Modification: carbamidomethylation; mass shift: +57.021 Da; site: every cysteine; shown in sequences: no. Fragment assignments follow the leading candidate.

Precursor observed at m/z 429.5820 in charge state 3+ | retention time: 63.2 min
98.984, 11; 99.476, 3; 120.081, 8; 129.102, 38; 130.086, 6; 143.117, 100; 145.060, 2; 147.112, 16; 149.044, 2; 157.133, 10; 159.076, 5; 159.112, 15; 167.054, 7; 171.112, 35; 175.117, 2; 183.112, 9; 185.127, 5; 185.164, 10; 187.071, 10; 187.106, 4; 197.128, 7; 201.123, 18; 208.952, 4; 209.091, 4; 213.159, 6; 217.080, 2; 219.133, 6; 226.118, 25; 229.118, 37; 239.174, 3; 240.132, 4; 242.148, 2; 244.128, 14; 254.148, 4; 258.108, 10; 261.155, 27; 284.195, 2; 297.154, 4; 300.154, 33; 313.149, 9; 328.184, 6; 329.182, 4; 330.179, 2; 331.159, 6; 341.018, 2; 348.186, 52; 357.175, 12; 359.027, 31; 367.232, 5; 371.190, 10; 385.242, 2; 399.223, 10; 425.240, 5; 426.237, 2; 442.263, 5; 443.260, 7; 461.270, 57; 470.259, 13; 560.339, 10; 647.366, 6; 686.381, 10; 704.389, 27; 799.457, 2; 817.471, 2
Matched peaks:
129.102: y(1)-H2O
130.086: y(1)-NH3
143.117: a(2)
145.060: internal-GS
147.112: y(1)
157.133: internal-AL-CO
159.076: internal-DA-CO
159.112: internal-SV-CO
171.112: b(2)
183.112: internal-LS-H2O
185.127: internal-AL
185.164: internal-VL-CO
187.071: internal-DA
187.106: internal-SV
201.123: internal-LS
213.159: internal-VL
229.118: internal-LD
242.148: internal-ALG
244.128: y(2)-NH3
261.155: y(2)
284.195: b(3)
300.154: internal-LDA
328.184: internal-VLD
329.182: internal-ALGS
330.179: y(3)-H2O
331.159: y(3)-NH3
348.186: y(3)
357.175: internal-DALG
399.223: b(4)
442.263: a(5)
443.260: y(4)-H2O
461.270: y(4)
470.259: b(5)
560.339: y(5)
647.366: y(6)
686.381: y(7)-H2O
704.389: y(7)
799.457: y(8)-H2O
817.471: y(8)
Assignment: AVLDALGSVLSNK
Chance of being right: 0.99
PTMs: none | Molecular formula: C56H99N15O19 | Calculated monoisotopic mass: 1285.7242 Da | Mass error: +0.0 ppm | Bond coverage: 11 of 12 | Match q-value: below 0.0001 | Protein: Serine hydroxymethyltransferase-like domain-containing protein (PTTT1_LOCUS3760, A0A8J9WYX8) | Location: 64-76 | Neutral mass: 1285.724 Da | Stretches of unproven order: A1-V2

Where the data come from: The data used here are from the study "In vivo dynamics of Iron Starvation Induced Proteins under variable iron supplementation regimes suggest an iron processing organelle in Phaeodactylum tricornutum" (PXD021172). The sample was sourced from Phaeodactylum tricornutum. Sample conditions: material: cells. Digestion protease: trypsin. Tandem mass spectra were obtained on Q Exactive Plus.